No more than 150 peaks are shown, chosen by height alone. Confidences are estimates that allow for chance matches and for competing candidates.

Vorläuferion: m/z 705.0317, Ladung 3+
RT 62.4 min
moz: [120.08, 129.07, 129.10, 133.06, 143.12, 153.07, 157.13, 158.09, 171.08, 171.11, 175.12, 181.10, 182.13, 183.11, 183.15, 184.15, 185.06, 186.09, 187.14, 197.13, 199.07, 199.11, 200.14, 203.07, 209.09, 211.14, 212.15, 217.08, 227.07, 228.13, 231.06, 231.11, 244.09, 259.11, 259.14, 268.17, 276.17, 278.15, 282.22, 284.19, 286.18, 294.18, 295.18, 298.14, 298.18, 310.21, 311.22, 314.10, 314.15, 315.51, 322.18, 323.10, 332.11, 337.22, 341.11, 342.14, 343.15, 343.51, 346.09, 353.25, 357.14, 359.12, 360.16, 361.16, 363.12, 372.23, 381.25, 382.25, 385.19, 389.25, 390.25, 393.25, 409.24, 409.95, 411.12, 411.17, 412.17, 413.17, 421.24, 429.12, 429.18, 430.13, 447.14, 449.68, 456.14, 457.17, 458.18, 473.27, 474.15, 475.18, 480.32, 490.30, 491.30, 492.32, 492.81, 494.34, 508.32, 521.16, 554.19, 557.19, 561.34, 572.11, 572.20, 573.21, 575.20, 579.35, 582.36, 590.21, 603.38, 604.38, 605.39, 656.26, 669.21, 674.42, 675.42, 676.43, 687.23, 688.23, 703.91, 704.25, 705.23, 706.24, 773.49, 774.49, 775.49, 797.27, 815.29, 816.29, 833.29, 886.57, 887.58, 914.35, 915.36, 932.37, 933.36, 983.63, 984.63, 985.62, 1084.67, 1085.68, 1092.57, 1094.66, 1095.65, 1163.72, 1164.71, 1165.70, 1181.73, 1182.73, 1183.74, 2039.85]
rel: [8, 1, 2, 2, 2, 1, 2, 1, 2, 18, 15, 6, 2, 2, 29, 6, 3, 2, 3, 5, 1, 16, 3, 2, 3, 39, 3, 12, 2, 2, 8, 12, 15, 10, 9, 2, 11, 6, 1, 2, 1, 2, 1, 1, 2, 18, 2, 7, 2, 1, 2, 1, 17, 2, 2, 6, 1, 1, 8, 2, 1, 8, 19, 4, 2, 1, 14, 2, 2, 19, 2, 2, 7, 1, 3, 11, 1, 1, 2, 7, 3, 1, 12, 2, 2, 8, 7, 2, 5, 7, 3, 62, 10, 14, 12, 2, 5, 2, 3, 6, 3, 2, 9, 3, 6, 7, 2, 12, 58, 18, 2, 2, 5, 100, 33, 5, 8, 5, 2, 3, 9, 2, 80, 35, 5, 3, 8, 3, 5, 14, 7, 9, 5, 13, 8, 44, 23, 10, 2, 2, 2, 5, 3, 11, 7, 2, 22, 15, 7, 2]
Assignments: 175.12 [y1 +R] | 276.17 [y2 +T] | 389.25 [y3 +I] | 490.30 [y4 +T] | 603.38 [y5 +I] | 674.42 [y6 +A] | 773.49 [y7 +V] | 886.57 [y8 +L] | 983.63 [y9 +P] | 492.32 [y9++] | 1084.67 [y10 +T] | 1181.73 [y11 +P] | 259.11 [b2 +[Gln->pyro-Glu]-QF] | 360.16 [b3 +T] | 475.18 [b4 +D] | 590.21 [b5 +D] | 833.29 [b7 +DQ] | 932.37 [b8 +V] | 158.09 [y1-NH3] | 259.14 [y2-NH3] | 372.23 [y3-NH3] | 473.27 [y4-NH3] | 1163.72 [y11-H2O] | 582.36 [y11-H2O++] | 342.14 [b3-H2O] | 457.17 [b4-H2O] | 572.20 [b5-H2O] | 687.23 [b6-H2O] | 815.29 [b7-H2O] | 914.35 [b8-H2O] | 231.11 [a2] | 143.12 [int VA-CO] | 171.11 [int VA] | 181.10 [int PT-H2O] | 183.15 [int PL-CO] | 197.13 [int VP] | 199.07 [int TD-H2O] | 199.11 [int PT] | 200.14 [int QV-CO] | 203.07 [int DD-CO] | 211.14 [int PL] | 217.08 [int TD] | 228.13 [int QV] | 231.06 [int DD] | 244.09 [int DQ] | 268.17 [int AIT-H2O] | 286.18 [int AIT] | 298.18 [int VPT] | 310.21 [int PLV] | 314.10 [int TDD-H2O] | 332.11 [int TDD] | 346.09 [int DDD] | 359.12 [int DDQ] | 381.25 [int PLVA] | 409.24 [int PTPL] | 447.14 [int TDDD] | 474.15 [int DDDQ] | 494.34 [int PLVAI] | 508.32 [int PTPLV] | 579.35 [int PTPLVA] | 120.08 [immonium F] | 184.15 [int PL-CO M+1] | 212.15 [int PL M+1] | 311.22 [int PLV M+1] | 361.16 [b3 M+1] | 382.25 [int PLVA M+1] | 390.25 [y3 M+1] | 491.30 [y4 M+1] | 492.81 [y9++ M+1] | 604.38 [y5 M+1] | 605.39 [y5 M+2] | 675.42 [y6 M+1] | 676.43 [y6 M+2] | 688.23 [b6-H2O M+1] | 774.49 [y7 M+1] | 775.49 [y7 M+2] | 816.29 [b7-H2O M+1] | 887.58 [y8 M+1] | 915.36 [b8-H2O M+1] | 933.36 [b8 M+1] | 984.63 [y9 M+1] | 1085.68 [y10 M+1] | 1182.73 [y11 M+1] | 1183.74 [y11 M+2]
Candidate: [Gln->pyro-Glu]-QFTDDDQVPTPLVAITITR (prob. 99%)
Mods: cyclisation to pyroglutamate on the N-terminus
Error: -0.3 ppm
Backbone bonds with an ion: 16 of 18
Organism: Homo sapiens
Observed mass: 2112.073 Da

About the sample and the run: The biological source of the sample is Homo sapiens. Fragmentation used: HCD.